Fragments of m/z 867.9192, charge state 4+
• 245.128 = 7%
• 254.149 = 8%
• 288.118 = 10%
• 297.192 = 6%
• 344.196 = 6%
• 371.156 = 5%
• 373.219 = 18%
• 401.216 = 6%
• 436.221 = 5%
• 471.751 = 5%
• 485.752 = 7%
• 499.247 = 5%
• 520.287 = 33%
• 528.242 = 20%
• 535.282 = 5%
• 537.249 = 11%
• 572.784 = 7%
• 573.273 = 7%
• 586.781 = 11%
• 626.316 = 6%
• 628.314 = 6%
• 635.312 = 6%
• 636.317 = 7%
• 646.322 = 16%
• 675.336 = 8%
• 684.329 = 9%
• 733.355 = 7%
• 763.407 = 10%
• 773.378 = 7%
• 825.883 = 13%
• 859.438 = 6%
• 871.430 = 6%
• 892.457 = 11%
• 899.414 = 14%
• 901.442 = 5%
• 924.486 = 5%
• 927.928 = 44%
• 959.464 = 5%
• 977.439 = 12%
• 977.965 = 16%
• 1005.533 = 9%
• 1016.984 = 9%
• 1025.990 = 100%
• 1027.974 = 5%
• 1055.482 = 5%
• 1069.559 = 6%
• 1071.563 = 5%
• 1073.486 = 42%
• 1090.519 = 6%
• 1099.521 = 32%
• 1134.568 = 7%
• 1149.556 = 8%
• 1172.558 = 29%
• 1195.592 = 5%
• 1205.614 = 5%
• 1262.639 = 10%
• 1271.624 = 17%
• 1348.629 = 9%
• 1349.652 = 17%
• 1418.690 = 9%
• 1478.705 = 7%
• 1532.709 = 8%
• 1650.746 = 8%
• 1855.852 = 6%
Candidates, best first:
  DSPAKFPGESGVVFPVGFGDESGAELEKDFPTR, 99%
Precursor error: -1.3 ppm | Bond coverage: 21 of 32 | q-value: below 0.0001 | Observed mass: 3467.648 Da
Identified fragments:
• 245.128 = 7% [internal FP]
• 254.149 = 8% [internal PVG]
• 288.118 = 10% [?]
• 297.192 = 6% [internal PAK]
• 344.196 = 6% [internal VFP]
• 371.156 = 5% [b4]
• 373.219 = 18% [y3]
• 401.216 = 6% [internal FPVG]
• 436.221 = 5% [?]
• 471.751 = 5% [?]
• 485.752 = 7% [?]
• 499.247 = 5% [b5]
• 520.287 = 33% [y4]
• 528.242 = 20% [b11-H2O++]
• 535.282 = 5% [?]
• 537.249 = 11% [b11++]
• 572.784 = 7% [?]
• 573.273 = 7% [?]
• 586.781 = 11% [b12++]
• 626.316 = 6% [?]
• 628.314 = 6% [b6-H2O]
• 635.312 = 6% [y5]
• 636.317 = 7% [b13++]
• 646.322 = 16% [b6]
• 675.336 = 8% [y12++]
• 684.329 = 9% [y19+++]
• 733.355 = 7% [y20+++]
• 763.407 = 10% [y6]
• 773.378 = 7% [?]
• 825.883 = 13% [y15++]
• 859.438 = 6% [?]
• 871.430 = 6% [?]
• 892.457 = 11% [y7]
• 899.414 = 14% [y16++]
• 901.442 = 5% [b18-NH3++]
• 924.486 = 5% [?]
• 927.928 = 44% [y17++]
• 959.464 = 5% [?]
• 977.439 = 12% [?]
• 977.965 = 16% [?]
• 1005.533 = 9% [y8]
• 1016.984 = 9% [y19-H2O++]
• 1025.990 = 100% [y19++]
• 1027.974 = 5% [?]
• 1055.482 = 5% [b11-H2O]
• 1069.559 = 6% [?]
• 1071.563 = 5% [?]
• 1073.486 = 42% [b11]
• 1090.519 = 6% [y20-H2O++]
• 1099.521 = 32% [y20++]
• 1134.568 = 7% [y9]
• 1149.556 = 8% [?]
• 1172.558 = 29% [b12]
• 1195.592 = 5% [?]
• 1205.614 = 5% [y10]
• 1262.639 = 10% [y11]
• 1271.624 = 17% [b13]
• 1348.629 = 9% [?]
• 1349.652 = 17% [y12]
• 1418.690 = 9% [b14]
• 1478.705 = 7% [y13]
• 1532.709 = 8% [?]
• 1650.746 = 8% [y15]
• 1855.852 = 6% [?]

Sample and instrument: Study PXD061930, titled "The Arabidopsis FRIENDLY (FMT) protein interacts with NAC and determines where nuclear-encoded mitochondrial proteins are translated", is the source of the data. The material is from Arabidopsis thaliana. The sample: material: seedlings; time: 8 days growth, 6 h biotin labelling; medium: liquid medium; extract: streptavidin-purified biotinylated proteins, on-bead trypsin digest. Digestion of the proteins employed trypsin. Source instrument: Q Exactive Plus.